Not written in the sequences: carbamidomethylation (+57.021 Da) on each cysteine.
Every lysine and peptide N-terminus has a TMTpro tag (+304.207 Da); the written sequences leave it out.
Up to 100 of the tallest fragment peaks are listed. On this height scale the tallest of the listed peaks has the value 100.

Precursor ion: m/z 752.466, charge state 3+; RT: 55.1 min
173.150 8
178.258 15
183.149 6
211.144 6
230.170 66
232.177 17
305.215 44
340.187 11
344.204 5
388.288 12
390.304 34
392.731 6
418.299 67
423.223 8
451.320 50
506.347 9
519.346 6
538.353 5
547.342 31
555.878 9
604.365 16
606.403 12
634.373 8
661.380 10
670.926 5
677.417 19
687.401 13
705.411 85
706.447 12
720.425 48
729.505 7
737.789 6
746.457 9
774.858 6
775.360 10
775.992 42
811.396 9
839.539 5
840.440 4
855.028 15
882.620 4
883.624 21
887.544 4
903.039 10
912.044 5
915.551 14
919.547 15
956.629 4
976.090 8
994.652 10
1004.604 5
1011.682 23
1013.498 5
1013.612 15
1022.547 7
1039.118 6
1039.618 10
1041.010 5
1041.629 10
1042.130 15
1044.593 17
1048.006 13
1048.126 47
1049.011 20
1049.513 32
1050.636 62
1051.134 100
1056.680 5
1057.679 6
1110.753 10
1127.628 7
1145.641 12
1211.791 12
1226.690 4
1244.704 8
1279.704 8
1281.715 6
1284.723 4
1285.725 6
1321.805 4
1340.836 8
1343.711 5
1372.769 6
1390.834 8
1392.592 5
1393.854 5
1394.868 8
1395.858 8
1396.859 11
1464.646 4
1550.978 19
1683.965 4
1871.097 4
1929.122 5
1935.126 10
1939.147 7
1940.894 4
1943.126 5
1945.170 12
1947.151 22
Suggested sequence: IEGTPLETVQKK (0.99)
Molecular formula: C83[13C]21H178N18[15N]6O29
Explained intensity: 45%
Bond coverage: 10 of 11
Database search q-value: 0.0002
Protein match: NADH dehydrogenase [ubiquinone] 1 beta subcomplex subunit 3 (Ndufb3, Q9CQZ6)
Protein positions: 30-41
Species: Mus musculus
Interpreted peaks: 451.320 -> y1 +K, 883.624 -> y2 +K, 1011.682 -> y3 +Q, 506.347 -> y3(2+), 1110.753 -> y4 +V, 555.878 -> y4(2+), 1211.791 -> y5 +T, 606.403 -> y5(2+), 1340.836 -> y6 +E, 670.926 -> y6(2+), 1550.978 -> y8 +PL, 775.992 -> y8(2+), 855.028 -> y10(2+) +GT, 919.547 -> y11(2+) +E, 418.299 -> b1 +I, 547.342 -> b2 +E, 604.365 -> b3 +G, 705.411 -> b4 +T, 915.551 -> b6 +PL, 1044.593 -> b7 +E, 1145.641 -> b8 +T, 1244.704 -> b9 +V, 1372.769 -> b10 +Q, 903.039 -> b11(2+) +K, 994.652 -> y3-NH3, 687.401 -> b4-H2O, 1127.628 -> b8-H2O, 1226.690 -> b9-H2O, 390.304 -> a1, 519.346 -> a2, 677.417 -> a4, 746.457 -> precursor-H2O(3+), 340.187 -> PLE internal, 305.215 -> intact tag

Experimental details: The material is from Mus musculus. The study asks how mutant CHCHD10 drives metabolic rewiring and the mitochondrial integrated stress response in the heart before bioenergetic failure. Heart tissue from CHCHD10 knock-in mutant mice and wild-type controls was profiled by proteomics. Experimental condition: material: heart. Proteins were cut into peptides with trypsin. Tandem mass spectra were obtained on Orbitrap Fusion Lumos by means of HCD fragmentation.